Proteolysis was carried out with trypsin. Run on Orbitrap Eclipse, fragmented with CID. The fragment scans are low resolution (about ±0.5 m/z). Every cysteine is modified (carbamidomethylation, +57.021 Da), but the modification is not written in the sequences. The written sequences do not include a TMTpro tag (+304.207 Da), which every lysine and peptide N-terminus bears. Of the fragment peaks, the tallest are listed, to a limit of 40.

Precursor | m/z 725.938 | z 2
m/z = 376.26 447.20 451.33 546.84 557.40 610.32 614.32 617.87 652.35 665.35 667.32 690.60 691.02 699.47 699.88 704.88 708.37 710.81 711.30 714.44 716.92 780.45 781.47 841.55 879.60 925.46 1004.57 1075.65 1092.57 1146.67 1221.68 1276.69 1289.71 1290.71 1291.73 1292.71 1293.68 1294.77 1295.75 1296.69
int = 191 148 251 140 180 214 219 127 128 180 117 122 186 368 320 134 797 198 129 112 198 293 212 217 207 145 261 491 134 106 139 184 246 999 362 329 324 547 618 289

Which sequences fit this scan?
AAYGLVNVALR
Estimated probability: 0.99
Other candidates: -

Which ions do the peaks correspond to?
376.26 is b1 | 447.20 is b2 | 610.32 is b3 | 667.32 is b4 | 716.92 is precursor-H2O^2 | 780.45 is b5 | 841.55 is y8 | 879.60 is b6 | 1004.57 is y9 | 1075.65 is y10 | 1092.57 is b8 | 1146.67 is b9-NH3 | 1276.69 is b10

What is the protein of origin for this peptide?
Phenylpropionate dioxygenase-related ring-hydroxylating dioxygenase, large terminal subunit (KY5_1142, A0A291Q322), residues 128 to 138.

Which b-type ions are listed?
b1, b2, b3, b4, b5, b6, b8 and b10.

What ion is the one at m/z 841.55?
mz=841.55; ion=y8; description=the last 8 residues (GLVNVALR), charge 1+